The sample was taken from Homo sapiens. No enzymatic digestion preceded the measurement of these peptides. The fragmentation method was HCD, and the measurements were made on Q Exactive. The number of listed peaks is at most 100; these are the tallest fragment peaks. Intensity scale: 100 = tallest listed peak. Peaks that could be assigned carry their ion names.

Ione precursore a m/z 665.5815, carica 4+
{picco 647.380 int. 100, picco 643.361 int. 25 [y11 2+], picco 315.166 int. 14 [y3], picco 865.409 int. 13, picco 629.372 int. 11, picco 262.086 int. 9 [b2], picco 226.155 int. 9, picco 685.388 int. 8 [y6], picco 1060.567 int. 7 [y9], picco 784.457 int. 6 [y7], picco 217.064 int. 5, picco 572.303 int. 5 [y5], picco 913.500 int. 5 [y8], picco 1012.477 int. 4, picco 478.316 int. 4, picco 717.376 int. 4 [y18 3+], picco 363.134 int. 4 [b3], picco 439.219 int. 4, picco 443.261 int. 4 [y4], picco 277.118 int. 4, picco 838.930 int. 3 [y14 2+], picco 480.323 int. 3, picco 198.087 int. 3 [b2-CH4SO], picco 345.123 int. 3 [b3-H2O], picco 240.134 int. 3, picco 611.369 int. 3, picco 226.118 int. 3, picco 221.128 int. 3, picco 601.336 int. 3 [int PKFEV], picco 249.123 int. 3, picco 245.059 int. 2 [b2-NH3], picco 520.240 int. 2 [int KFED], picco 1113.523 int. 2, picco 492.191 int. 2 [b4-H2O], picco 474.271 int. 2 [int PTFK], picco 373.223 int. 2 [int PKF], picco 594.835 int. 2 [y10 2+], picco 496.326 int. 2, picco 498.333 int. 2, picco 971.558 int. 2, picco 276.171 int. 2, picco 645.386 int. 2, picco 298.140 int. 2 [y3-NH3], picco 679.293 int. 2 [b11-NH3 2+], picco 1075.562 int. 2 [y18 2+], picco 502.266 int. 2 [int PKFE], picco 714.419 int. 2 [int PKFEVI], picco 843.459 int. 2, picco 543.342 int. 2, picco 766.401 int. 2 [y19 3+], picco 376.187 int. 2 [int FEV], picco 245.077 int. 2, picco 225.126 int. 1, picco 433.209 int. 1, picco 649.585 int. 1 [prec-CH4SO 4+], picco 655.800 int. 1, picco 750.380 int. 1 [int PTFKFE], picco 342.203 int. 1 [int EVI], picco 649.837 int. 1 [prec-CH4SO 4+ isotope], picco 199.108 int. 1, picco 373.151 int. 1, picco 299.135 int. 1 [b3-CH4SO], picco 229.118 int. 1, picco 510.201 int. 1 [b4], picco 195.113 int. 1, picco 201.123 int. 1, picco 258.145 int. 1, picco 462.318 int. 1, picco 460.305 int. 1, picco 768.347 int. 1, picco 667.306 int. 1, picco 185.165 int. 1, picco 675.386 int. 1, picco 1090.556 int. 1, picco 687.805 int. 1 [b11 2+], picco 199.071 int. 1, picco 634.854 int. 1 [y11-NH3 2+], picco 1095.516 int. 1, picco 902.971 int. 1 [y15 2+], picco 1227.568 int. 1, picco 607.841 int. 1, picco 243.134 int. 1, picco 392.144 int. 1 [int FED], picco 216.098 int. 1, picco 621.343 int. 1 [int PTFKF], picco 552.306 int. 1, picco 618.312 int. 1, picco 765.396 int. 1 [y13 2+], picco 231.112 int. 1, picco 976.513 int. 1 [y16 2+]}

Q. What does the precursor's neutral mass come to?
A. That works out to 2658.297 Da: (m/z − 1.00728) × 4.

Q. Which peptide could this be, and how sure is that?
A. M[Oxidation]NTFPTFKFEDPKFEVIEKPQA
Certainty: confident

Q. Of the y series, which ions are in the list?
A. y3, y4, y5, y6, y7, y8, y9, y10, y11, y13, y14, y15, y16, y18 and y19.

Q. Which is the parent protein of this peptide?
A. ATP synthase peripheral stalk subunit F6, mitochondrial (ATP5PF, P18859), residues 87 to 108.